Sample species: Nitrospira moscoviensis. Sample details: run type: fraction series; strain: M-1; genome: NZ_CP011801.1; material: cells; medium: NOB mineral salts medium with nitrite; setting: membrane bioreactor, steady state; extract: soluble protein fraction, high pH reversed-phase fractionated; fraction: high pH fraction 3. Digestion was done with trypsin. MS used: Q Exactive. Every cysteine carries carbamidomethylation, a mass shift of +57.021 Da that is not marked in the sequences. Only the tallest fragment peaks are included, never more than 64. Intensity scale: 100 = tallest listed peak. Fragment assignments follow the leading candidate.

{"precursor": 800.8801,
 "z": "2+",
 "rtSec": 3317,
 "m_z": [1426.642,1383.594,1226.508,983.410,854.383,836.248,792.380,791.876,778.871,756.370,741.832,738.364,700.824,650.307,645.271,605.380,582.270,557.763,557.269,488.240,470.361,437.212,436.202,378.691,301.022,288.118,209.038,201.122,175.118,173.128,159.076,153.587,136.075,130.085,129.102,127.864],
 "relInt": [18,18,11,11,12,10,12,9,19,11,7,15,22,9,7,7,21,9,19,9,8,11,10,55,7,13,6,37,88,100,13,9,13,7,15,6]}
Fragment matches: y1 = 175.118, y3 = 437.212, y5 = 756.370, y6^2 = 436.202, y8^2 = 557.269, y10^2 = 650.307, y11^2 = 700.824, b2 = 201.122, b5 = 488.240, b12 = 1426.642, y5-18 = 738.364, y6-17 = 854.383, y7-17 = 983.410, y11-17 = 1383.594, y12-17^2 = 741.832, a2 = 173.128, prec-18^2 = 791.876, prec-17^2 = 792.380, int. TG = 159.076, int. TGE = 288.118, immonium Y = 136.075
Proposed peptide: TVTGELEDYRFDR
Confidence: 0.99
Mods: none | Elemental formula: C69H105N19O25 | Calculated mass: 1599.7529 Da | Share of listed intensity explained: 70% | Precursor neutral mass: 1599.746 Da | Residues whose order the peaks leave open: T1-V2, G4-E5, L6-E7, Y9-R10, F11-D12